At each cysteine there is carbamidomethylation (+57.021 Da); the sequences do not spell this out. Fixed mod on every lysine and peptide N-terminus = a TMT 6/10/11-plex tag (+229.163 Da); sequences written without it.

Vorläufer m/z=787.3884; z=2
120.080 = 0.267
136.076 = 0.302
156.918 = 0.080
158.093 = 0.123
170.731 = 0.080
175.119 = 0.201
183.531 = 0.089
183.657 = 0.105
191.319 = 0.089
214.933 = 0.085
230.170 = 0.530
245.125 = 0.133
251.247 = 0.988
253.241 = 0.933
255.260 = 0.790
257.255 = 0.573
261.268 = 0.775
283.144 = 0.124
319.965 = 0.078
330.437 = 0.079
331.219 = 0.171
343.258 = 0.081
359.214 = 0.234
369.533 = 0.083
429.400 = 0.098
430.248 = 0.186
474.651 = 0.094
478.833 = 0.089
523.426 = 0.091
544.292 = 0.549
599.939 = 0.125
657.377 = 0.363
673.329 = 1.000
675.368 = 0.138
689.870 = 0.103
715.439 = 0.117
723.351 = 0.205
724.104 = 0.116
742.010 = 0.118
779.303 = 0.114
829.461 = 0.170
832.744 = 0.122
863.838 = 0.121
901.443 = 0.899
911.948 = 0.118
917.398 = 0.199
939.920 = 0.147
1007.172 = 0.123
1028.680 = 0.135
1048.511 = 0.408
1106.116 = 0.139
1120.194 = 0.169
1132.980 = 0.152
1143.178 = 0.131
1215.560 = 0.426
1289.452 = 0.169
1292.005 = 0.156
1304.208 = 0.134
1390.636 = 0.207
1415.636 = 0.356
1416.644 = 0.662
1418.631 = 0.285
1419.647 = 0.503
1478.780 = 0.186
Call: EANIEDFYTSR, very strong, 99%
Modified residues: only the fixed ones | Share of listed intensity explained: 36% | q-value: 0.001 | Neutral mass: 1572.762 Da
Identified fragments:
y1	175.119
y5	673.329
y7	917.398
y10	1215.560
b1	359.214
b2	430.248
b3	544.292
b4	657.377
b6	901.443
b7	1048.511
y1-NH3	158.093
y2-NH3	245.125
a1	331.219
Imm-F	120.080
Imm-Y	136.076
intact tag	230.170

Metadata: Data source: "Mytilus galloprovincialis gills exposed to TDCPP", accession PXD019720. This one is from Mytilus galloprovincialis. Sample details: run type: fraction series; material: gills; mixed conditions: control, solvent control (acetone) and TDCPP 10 µg/L at 7 and 28 days; extract: high pH reversed-phase peptide fraction; fraction: fraction 2. Proteolysis: trypsin. Mass spectrometer used: LTQ Orbitrap Elite.